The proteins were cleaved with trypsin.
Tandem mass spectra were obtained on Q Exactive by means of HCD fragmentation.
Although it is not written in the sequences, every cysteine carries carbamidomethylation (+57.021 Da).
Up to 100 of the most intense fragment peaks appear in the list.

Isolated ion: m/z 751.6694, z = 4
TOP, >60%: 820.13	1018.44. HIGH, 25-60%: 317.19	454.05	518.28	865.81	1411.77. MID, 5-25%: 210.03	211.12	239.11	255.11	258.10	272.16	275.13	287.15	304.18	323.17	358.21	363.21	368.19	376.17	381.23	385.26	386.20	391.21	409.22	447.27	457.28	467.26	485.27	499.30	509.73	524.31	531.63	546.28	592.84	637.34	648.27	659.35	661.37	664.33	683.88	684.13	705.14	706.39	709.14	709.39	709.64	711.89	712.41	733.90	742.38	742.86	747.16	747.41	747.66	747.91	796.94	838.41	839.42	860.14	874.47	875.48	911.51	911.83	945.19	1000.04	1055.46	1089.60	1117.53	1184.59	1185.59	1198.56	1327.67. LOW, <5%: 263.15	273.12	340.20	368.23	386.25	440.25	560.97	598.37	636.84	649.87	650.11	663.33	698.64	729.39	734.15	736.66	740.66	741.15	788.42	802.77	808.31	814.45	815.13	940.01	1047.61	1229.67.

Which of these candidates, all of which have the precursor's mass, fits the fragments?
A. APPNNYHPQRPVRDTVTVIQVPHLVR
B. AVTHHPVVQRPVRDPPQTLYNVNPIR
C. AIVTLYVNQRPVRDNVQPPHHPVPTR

Option: B; peptide: AVTHHPVVQRPVRDPPQTLYNVNPIR.

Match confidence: near certain
Fragment assignments:
* 272.16 = b3
* 323.17 = int PPQ
* 368.23 = y3-NH3
* 376.17 = int THH
* 381.23 = a4
* 385.26 = y3
* 391.21 = b4-H2O
* 409.22 = b4
* 440.25 = int PQTL
* 485.27 = b9^2
* 499.30 = y4
* 518.28 = a5
* 531.63 = b14^3
* 546.28 = b5
* 598.37 = y5
* 683.88 = y23^4
* 684.13 = y23^4 isotope
* 706.39 = y12^2
* 709.14 = y24^4
* 709.39 = y24^4 isotope
* 709.64 = y24^4 2nd isotope
* 712.41 = y6
* 733.90 = y25^4
* 734.15 = y25^4 isotope
* 747.16 = parent-H2O^4
* 747.41 = parent-NH3^4
* 747.66 = parent-NH3^4 isotope
* 788.42 = b14-NH3^2
* 796.94 = b14^2
* 802.77 = b21^3
* 820.13 = y21^3
* 865.81 = y22^3
* 875.48 = y7
* 911.51 = y23^3
* 940.01 = y16^2
* 945.19 = y24^3
* 1000.04 = b18-NH3^2
* 1089.60 = y9
* 1229.67 = y21^2
* 1411.77 = y12